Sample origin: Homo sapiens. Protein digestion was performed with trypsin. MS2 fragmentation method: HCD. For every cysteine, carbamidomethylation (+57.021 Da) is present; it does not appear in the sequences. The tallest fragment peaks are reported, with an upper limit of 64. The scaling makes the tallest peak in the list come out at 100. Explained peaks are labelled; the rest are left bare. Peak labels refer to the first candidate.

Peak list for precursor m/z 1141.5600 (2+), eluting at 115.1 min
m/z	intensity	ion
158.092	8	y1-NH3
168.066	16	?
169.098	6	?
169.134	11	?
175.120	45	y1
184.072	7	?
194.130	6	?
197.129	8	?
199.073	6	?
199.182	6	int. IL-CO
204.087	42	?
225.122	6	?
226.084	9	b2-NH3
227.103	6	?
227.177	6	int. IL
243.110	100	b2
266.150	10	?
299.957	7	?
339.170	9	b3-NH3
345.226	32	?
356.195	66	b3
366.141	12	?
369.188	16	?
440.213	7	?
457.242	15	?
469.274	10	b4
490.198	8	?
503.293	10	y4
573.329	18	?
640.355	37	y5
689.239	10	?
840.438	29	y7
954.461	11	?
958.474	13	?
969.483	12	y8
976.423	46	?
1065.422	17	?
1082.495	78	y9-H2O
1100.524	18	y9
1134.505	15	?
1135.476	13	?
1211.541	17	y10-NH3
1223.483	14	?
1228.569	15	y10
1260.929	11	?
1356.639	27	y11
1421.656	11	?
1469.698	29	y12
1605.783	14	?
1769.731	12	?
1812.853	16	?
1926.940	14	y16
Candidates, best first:
1. NQILSQQ(+0.98)LQQMEAEHNTLR (0.45)
2. NQILSQ(+0.98)QLQQMEAEHNTLR (0.45)
3. NQILSQQLQQMEAEHNTLR as its M+1 isotope (0.10)
Protein: Golgin subfamily B member 1 (GOLGB1, Q14789)
Organism: Homo sapiens
Measured neutral mass: 2281.105 Da